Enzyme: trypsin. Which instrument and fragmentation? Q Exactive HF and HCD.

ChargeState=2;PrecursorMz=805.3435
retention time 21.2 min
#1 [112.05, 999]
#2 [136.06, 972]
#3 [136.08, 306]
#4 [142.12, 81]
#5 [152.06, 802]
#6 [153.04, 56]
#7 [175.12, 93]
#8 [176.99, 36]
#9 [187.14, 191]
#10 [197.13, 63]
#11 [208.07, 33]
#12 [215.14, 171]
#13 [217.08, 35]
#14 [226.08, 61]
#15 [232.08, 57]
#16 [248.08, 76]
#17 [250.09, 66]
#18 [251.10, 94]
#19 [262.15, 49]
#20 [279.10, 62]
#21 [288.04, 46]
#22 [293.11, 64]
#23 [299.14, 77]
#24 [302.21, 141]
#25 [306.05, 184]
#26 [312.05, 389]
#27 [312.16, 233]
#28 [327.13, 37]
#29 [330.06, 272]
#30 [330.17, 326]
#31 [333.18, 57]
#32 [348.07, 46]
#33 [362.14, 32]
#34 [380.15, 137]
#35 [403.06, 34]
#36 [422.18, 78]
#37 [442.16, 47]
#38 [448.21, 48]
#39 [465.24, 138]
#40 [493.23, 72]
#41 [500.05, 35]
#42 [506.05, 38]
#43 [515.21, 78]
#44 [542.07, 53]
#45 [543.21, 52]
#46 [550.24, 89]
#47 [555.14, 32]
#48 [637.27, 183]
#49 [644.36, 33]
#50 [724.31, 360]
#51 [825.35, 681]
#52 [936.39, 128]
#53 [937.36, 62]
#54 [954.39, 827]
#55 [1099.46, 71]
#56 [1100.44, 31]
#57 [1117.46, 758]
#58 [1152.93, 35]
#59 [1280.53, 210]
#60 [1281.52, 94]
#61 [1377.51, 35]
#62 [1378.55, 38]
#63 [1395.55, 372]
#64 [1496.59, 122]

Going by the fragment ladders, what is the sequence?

The precursor is at m/z 805.3435, its charge is 2+, and its neutral mass is 1608.672 Da.

Stepping through the y ions from the C-terminus, beginning from water plus a proton (19.018):
y1 175.12: +156.10 = R
y2 262.15: +87.03 = S
y3 422.18: +160.03 = C(+57.02)
y4 550.24: +128.06 = Q
y5 637.27: +87.03 = S
y6 724.31: +87.04 = S
y7 825.35: +101.04 = T
y8 954.39: +129.04 = E
y9 1117.46: +163.07 = Y
y10 1280.53: +163.07 = Y
y11 1395.55: +115.02 = D
y12 1496.59: +101.04 = T
Subtracting the last y ion from MH+: 113.09 = L/I

b series read N-terminus first; origin at a proton (1.007):
b2 215.14: +214.13 = a gap consistent with L/I + T
b3 330.17: +115.03 = D
b4 493.23: +163.06 = Y

Peptide: ITDYYETSSQC(cam)SR | calculated mass: 1608.673 Da. These steps cannot tell L from I.

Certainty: 0.99
Interpreted peaks:
ion	m/z
y8	954.39
y9	1117.46
y7	825.35
y11	1395.55
y6	724.31
b3	330.17
imm Y	136.08
b3-H2O	312.16
y10	1280.53
a2	187.14
y5	637.27
b2	215.14
a4	465.24
int. TDY	380.15
y8-H2O	936.39
y12	1496.59
int. DY-CO	251.10
y1	175.12
y4	550.24
y3	422.18
int. YY-CO	299.14
b4	493.23
y9-H2O	1099.46
int. YE	293.11
b2-H2O	197.13
y8-NH3	937.36
int. DY	279.10
int. TDYY	543.21
y2	262.15
int. DYY	442.16
int. YY	327.13
int. TD	217.08
int. TDY-H2O	362.14
y9-NH3	1100.44